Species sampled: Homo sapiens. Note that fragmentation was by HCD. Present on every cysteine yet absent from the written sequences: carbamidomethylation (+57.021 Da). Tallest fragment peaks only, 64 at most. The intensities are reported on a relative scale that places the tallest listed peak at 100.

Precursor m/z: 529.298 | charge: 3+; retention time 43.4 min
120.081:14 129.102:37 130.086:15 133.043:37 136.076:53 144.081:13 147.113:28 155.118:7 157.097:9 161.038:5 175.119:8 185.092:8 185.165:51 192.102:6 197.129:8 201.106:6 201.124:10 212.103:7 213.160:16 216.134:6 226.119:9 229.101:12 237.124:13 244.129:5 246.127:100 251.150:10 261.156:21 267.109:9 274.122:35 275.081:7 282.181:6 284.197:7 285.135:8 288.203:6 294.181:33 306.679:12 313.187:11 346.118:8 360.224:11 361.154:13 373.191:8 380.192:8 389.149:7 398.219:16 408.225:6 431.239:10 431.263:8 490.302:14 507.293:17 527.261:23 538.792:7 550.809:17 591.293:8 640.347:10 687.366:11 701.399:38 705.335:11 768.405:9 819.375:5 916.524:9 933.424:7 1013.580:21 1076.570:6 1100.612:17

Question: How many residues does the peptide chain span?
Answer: Residue count: 14.

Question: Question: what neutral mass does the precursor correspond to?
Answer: 1584.872 Da, where the mass equals 3 times (m/z − 1.00728).

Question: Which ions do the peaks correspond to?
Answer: Imm-F 120.081 | y1-H2O 129.102 | y1-NH3 130.086 | Imm-C(cam) 133.043 | y1 147.113 | a2 185.165 | y3(2+) 197.129 | b2 213.160 | y2 294.181 | PSK internal 313.187 | CIS internal 361.154 | b3 373.191 | PNPV internal 408.225 | y4 490.302 | y9(2+) 507.293 | y10(2+) 550.809 | y12(2+) 687.366 | y6 701.399 | y8 916.524 | y9 1013.580 | y10 1100.612

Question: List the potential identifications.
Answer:
#1 VLCISPSKPNPVFK: 99%

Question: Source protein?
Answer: Nuclear respiratory factor 1 (NRF1, Q16656), residues 132 to 145.

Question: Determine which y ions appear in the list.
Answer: y1, y2, y3, y4, y6, y8, y9, y10 and y12.

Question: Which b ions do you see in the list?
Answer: b2 and b3.

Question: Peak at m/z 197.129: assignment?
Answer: You are looking at y3(2+) at m/z 197.129, which corresponds to the last 3 residues (VFK), charge 2+.